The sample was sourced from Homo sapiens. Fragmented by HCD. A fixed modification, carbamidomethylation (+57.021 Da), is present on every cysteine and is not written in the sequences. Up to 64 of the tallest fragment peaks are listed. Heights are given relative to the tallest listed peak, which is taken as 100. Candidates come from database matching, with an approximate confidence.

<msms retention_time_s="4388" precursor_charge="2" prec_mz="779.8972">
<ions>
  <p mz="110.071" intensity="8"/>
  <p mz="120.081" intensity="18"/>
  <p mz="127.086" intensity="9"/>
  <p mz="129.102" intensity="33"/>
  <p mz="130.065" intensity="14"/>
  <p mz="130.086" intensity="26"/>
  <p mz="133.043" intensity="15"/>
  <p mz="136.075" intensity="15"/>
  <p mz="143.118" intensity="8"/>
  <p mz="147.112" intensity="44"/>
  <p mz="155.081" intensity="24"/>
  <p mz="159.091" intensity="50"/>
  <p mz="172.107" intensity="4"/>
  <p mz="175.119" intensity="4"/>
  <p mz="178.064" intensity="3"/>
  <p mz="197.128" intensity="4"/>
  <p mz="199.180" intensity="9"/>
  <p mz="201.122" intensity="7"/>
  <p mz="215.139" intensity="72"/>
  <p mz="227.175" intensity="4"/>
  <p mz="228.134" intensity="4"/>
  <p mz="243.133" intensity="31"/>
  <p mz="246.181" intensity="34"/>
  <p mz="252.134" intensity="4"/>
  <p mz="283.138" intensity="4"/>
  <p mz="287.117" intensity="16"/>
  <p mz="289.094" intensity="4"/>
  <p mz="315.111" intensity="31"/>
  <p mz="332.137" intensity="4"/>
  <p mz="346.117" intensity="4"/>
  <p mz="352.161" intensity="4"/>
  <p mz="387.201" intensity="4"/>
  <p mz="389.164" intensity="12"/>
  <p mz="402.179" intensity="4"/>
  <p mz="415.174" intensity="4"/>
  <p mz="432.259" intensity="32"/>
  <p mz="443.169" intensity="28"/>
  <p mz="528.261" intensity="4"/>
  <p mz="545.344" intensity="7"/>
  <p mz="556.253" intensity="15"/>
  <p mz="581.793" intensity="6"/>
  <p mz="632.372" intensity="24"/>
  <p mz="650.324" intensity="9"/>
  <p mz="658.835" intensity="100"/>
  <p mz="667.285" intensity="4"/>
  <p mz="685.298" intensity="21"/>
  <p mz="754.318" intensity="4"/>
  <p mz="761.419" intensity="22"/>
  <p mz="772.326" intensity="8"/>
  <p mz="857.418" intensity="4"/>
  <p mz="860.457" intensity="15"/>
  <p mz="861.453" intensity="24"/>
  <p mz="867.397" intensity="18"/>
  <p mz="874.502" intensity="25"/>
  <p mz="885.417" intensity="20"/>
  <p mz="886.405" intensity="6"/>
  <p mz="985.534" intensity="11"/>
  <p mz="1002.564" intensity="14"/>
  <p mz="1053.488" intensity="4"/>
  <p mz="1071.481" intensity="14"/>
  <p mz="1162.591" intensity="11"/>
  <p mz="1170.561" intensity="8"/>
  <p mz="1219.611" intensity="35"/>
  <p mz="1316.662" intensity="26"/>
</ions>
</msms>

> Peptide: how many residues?
Length: 13 residues.

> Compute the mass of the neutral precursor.
It comes to 1557.780 Da, via (m/z − 1.00728) × 2.

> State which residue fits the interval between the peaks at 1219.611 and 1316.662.
Gap 97.051: proline (P), residue mass 97.053.

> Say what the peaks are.
147.112 (y1 +K) | 246.181 (y2 +V) | 432.259 (y3 +W) | 545.344 (y4 +L) | 632.372 (y5 +S) | 761.419 (y6 +E) | 874.502 (y7 +L) | 1002.564 (y8 +Q) | 1162.591 (y9 +C) | 581.793 (y9++) | 1219.611 (y10 +G) | 1316.662 (y11 +P) | 658.835 (y11++) | 243.133 (b2 +LE) | 685.298 (b6) | 129.102 (y1-H2O) | 130.086 (y1-NH3) | 985.534 (y8-NH3) | 650.324 (y11-NH3++) | 667.285 (b6-H2O) | 215.139 (a2) | 127.086 (int PG-CO) | 155.081 (int PG) | 201.122 (int SL) | 289.094 (int CQ) | 315.111 (int PGC) | 346.117 (int GCQ) | 387.201 (int SLW) | 402.179 (int CQL) | 443.169 (int PGCQ) | 556.253 (int PGCQL) | 133.043 (imm C(cam)) | 159.091 (imm W)

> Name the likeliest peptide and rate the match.
LEPGCQLESLWVK, high

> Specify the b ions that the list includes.
b2 and b6.

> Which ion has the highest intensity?
You are looking at y11++ at m/z 658.835, which corresponds to the last 11 residues (PGCQLESLWVK), charge 2+.

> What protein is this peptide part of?
Ribonuclease inhibitor (RNH1, P13489), residues 309 to 321.